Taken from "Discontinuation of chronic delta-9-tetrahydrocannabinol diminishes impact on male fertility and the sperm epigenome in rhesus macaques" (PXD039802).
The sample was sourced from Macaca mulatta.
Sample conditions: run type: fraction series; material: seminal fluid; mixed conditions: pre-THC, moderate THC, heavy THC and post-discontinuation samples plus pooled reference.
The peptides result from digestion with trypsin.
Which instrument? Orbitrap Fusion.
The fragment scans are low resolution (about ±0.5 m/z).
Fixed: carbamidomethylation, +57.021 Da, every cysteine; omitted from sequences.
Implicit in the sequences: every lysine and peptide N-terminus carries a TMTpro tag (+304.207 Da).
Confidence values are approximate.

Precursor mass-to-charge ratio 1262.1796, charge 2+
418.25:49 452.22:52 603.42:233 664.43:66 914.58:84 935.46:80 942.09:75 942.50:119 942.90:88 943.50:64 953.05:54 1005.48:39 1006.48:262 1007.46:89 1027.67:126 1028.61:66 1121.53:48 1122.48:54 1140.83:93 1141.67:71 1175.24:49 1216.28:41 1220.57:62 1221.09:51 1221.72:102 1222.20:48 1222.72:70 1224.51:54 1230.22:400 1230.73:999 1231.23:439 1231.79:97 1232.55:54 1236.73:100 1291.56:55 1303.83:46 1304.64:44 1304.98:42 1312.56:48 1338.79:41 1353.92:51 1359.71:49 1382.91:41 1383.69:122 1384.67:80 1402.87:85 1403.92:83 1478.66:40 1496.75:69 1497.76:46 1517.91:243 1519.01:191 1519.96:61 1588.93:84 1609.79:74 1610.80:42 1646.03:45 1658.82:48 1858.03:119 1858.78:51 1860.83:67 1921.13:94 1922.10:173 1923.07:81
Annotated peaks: 935.46: y(8); 1006.48: y(9) +A; 1121.53: y(10) +D; 1220.57: y(11) +V; 1383.69: y(12) +Y; 1496.75: y(13) +L; 1609.79: y(14) +L; 1921.13: y(17) +PTL; 418.25: b(1) +I; 603.42: b(3) +GQ; 914.58: b(6) +PTL; 1027.67: b(7) +L; 1140.83: b(8) +L; 1303.83: b(9) +Y; 1402.87: b(10) +V; 1517.91: b(11) +D; 1588.93: b(12) +A; 1646.03: b(13) +G; 1478.66: y(13)-18; 1007.46: y(9) iso1; 1028.61: b(7) iso1; 1141.67: b(8) iso1; 1304.64: b(9) iso1; 1384.67: y(12) iso1; 1403.92: b(10) iso1; 1497.76: y(13) iso1; 1519.01: b(11) iso1; 1610.80: y(14) iso1
Candidate: IGQPTLLLYVDAGPETM[Oxidation]TQR
Match confidence: 99%
Modified residues: oxidation on M17
Theoretical neutral mass: 2522.3375 Da
Precursor mass error: +2.8 ppm
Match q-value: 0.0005
Protein match: Adenylate kinase 1 (AK1, A0A5F8A3Q5)
Location: 196-215
Residues whose order the peaks leave open: G2-Q3, P4-L6, P14-R20